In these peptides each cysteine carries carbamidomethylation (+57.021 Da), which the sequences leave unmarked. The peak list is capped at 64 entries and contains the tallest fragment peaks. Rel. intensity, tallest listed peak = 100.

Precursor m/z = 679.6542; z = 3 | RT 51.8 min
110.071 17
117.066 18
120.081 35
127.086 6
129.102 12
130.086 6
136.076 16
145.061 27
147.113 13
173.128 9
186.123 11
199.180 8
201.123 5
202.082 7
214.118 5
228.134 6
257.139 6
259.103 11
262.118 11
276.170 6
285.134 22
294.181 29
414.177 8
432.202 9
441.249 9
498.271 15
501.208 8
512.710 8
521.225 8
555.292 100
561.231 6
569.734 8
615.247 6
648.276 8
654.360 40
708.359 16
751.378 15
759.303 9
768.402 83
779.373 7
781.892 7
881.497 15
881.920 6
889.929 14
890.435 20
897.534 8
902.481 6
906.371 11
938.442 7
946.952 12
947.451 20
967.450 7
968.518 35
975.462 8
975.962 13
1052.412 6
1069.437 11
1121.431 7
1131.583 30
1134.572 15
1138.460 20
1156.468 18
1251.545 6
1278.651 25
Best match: SGNSEFHFYSINVGGFFK
Probability correct: 99%
Alternative assignments: none found
Modifications: none | Calculated mass: 2035.9428 Da | Error: -1.0 ppm | Bond coverage: 16 of 17 | Protein's organism: Homo sapiens | Precursor neutral mass: 2035.941 Da | Order not shown by the fragments: S4-E5
Matched peaks:
| m/z | ion |
|---|---|
| 147.113 | y(1)+ |
| 294.181 | y(2)+ |
| 441.249 | y(3)+ |
| 498.271 | y(4)+ |
| 555.292 | y(5)+ |
| 654.360 | y(6)+ |
| 768.402 | y(7)+ |
| 968.518 | y(9)+ |
| 1131.583 | y(10)+ |
| 1278.651 | y(11)+ |
| 708.359 | y(12)++ |
| 781.892 | y(13)++ |
| 889.929 | y(15)++ |
| 946.952 | y(16)++ |
| 975.462 | y(17)++ |
| 145.061 | b(2)+ |
| 259.103 | b(3)+ |
| 759.303 | b(7)+ |
| 906.371 | b(8)+ |
| 1069.437 | b(9)+ |
| 1156.468 | b(10)+ |
| 129.102 | y(1)-H2O+ |
| 130.086 | y(1)-NH3+ |
| 276.170 | y(2)-H2O+ |
| 751.378 | y(7)-NH3+ |
| 938.442 | y(16)-NH3++ |
| 1052.412 | b(9)-NH3+ |
| 1138.460 | b(10)-H2O+ |
| 569.734 | b(10)-H2O++ |
| 1251.545 | b(11)-H2O+ |
| 117.066 | a(2)+ |
| 173.128 | int(SI-CO) |
| 186.123 | int(NV-CO) |
| 201.123 | int(SI) |
| 202.082 | int(NS) |
| 214.118 | int(NV) |
| 228.134 | int(IN) |
| 257.139 | int(FH-CO) |
| 262.118 | int(GGF) |
| 285.134 | int(FH) |
| 414.177 | int(EFH) |
| 432.202 | int(FHF) |
| 501.208 | int(SEFH) |
| 110.071 | imm. H |
| 120.081 | imm. F |
| 136.076 | imm. Y |
| 890.435 | y(15)++ M+1 |
| 947.451 | y(16)++ M+1 |
| 975.962 | y(17)++ M+1 |

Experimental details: The sample under study is from Homo sapiens. The spectra were recorded with HCD fragmentation.